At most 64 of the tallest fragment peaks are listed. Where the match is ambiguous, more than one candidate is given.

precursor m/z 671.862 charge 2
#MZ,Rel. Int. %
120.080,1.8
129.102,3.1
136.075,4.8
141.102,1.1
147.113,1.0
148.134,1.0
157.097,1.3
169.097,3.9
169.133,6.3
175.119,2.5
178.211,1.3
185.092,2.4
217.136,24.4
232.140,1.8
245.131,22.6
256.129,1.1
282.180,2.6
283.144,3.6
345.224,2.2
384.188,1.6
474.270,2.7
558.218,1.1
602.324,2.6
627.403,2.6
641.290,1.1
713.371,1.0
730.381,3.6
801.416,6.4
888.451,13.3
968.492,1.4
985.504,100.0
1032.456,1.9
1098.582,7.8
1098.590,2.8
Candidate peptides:
  IMIPSAQQEIGR	firm, 99%
Modifications: none
Formula: C57H99N17O18S
Cleavages seen: 10 of 11
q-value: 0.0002
Stretches of unproven order: I1-M2
What each peak is: y9 985.50, a2 217.14, b2 245.13, y8 888.45, y7 801.42, y6 730.38, y10 1098.59, y4 474.27, y5 602.32, y1 175.12, PS internal 185.09, y3 345.22, y2 232.14, PSAQ internal 384.19, PS-CO internal 157.10, PSA internal 256.13, PSAQQE internal 641.29

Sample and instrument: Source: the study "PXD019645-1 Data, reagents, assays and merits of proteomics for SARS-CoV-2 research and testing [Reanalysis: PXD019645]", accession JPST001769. Digested with trypsin. Tandem mass spectra were obtained on Orbitrap Fusion Lumos.